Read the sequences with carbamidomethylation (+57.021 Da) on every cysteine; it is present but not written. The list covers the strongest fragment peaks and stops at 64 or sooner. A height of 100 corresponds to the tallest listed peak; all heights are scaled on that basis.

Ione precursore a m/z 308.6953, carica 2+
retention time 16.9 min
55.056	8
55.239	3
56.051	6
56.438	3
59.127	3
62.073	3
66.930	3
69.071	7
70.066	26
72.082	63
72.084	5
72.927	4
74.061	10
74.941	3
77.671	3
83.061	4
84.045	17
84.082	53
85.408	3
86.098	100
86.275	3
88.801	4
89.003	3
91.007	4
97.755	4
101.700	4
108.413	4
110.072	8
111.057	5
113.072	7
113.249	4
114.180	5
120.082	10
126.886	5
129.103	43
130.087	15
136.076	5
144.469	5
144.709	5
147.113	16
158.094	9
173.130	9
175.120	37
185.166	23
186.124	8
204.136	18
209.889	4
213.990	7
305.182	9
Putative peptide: none found

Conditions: The origin of the sample is Homo sapiens. The sample: strain: MDA-MB-231; material: conditioned medium (secretome); health: breast cancer; time: 48 h conditioning. Proteins were cut into peptides with trypsin. Source instrument: Q Exactive HF.